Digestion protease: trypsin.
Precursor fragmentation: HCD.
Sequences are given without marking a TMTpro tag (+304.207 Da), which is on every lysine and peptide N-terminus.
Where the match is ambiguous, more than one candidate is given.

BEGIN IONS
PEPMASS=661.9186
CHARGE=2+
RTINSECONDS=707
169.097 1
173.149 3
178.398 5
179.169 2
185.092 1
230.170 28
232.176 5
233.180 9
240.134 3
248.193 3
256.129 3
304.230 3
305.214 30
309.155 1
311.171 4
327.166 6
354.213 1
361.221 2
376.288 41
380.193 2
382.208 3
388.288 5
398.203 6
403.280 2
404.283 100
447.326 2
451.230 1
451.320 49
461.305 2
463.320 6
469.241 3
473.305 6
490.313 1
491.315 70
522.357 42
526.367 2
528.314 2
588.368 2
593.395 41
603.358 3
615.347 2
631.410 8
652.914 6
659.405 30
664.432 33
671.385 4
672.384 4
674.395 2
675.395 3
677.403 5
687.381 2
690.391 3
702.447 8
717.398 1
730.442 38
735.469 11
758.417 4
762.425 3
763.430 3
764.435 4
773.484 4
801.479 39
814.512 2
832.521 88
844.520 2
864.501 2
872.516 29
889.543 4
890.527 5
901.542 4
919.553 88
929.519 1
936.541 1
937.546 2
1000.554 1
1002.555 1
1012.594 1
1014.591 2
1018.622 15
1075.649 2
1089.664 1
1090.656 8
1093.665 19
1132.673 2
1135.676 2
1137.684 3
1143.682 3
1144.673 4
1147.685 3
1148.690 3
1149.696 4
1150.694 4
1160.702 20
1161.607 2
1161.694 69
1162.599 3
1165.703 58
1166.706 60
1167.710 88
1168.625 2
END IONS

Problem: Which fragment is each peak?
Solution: b1 = 404.28; y7 = 919.55; y6 = 832.52; b2 = 491.32; y1 = 451.32; y2 = 522.36; y3 = 593.40; a1 = 376.29; b6 = 801.48; b5 = 730.44; y4 = 664.43; b4 = 659.41; intact tag = 305.21; b7 = 872.52; y5 = 735.47; a4 = 631.41; a5 = 702.45; a2 = 463.32; b2-H2O = 473.31; precursor-H2O 2+ = 652.91; int. SPAA = 327.17; y7-H2O = 901.54; int. PAAA = 311.17; a6 = 773.48; int. PAAAA = 382.21; int. SPA = 256.13; int. PAA = 240.13; b3 = 588.37; a7 = 844.52; int. PA = 169.10; int. SP = 185.09

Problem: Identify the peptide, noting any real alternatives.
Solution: VSPAAAAK - very high

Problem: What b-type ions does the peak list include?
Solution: b1, b2, b3, b4, b5, b6 and b7.

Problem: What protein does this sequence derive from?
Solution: Small ribosomal subunit protein eS26B (RPS26B, P39939), residues 109 to 116.

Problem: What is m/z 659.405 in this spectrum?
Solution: The peak at m/z 659.405 belongs to b4, i.e. the first 4 residues (VSPA), charge 1+.

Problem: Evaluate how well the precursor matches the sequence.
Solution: The theoretical value, m/z 661.9180, yields a relative error of +0.9 ppm.